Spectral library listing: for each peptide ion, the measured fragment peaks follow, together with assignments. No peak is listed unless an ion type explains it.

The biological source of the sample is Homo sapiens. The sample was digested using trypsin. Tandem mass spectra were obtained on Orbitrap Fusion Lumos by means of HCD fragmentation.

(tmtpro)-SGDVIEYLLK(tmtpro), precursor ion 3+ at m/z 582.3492
1. 136.075:60 [Imm-Y]
2. 243.133:8 [int. IE]
3. 249.159:4 [int. YL-CO]
4. 265.118:3 [int. EY-CO]
5. 277.154:4 [int. YL]
6. 293.113:3 [int. EY]
7. 305.214:4 [cleaved tag]
8. 451.319:90 [y1]
9. 564.294:24 [b3]
10. 564.403:91 [y2]
11. 663.362:85 [b4]
12. 677.487:19 [y3]
13. 776.446:31 [b5]
14. 840.549:11 [y4]
15. 877.494:2 [a6]
16. 905.488:100 [b6]
17. 969.592:4 [y5]
18. 1068.550:21 [b7]
Match confidence: 99%

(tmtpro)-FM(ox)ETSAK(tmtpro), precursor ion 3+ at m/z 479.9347
1. 305.214:12 [cleaved tag]
2. 424.287:6 [a1]
3. 451.319:100 [y1]
4. 452.282:59 [b1]
5. 522.356:67 [y2]
6. 535.319:10 [b2-CH4SO]
7. 599.317:32 [b2]
8. 609.388:46 [y3]
9. 664.361:10 [b3-CH4SO]
10. 710.436:7 [y4]
11. 728.360:26 [b3]
Match confidence: 99%

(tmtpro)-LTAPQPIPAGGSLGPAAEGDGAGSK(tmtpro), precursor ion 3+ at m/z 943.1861
1. 226.118:22 [int. PQ]
2. 283.139:7 [int. PAGG]
3. 305.214:6 [cleaved tag]
4. 370.171:7 [int. PAGGS]
5. 418.298:16 [b1]
6. 451.319:20 [y1]
7. 519.345:16 [b2]
8. 538.351:11 [y2]
9. 572.371:11 [b3-H2O]
10. 590.382:72 [b3]
11. 595.372:32 [y3]
12. 632.328:10 [y11(2+)]
13. 660.839:6 [y12(2+)]
14. 666.410:9 [y4]
15. 723.431:33 [y5]
16. 815.493:91 [b5]
17. 838.458:7 [y6]
18. 892.956:7 [y18-H2O(2+)]
19. 895.478:36 [y7]
20. 901.962:22 [y18(2+)]
21. 912.545:6 [b6]
22. 997.635:20 [a7]
23. 1024.521:22 [y8]
24. 1025.629:100 [b7]
25. 1095.558:18 [y9]
26. 1193.719:6 [b9]
27. 1263.647:33 [y11]
28. 1320.669:31 [y12]
29. 1564.896:7 [b14]
30. 1802.916:15 [y18]
Match confidence: 99%

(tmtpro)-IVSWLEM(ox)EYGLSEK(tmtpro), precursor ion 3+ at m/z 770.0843
1. 136.076:40 [Imm-Y]
2. 305.214:38 [cleaved tag]
3. 418.298:34 [b1]
4. 451.320:100 [y1]
5. 517.366:32 [b2]
6. 580.362:50 [y2]
7. 604.398:34 [b3]
8. 667.394:85 [y3]
9. 790.477:53 [b4]
10. 837.499:51 [y5]
11. 903.561:50 [b5]
12. 1000.561:21 [y6]
13. 1032.603:47 [b6]
Match confidence: 99%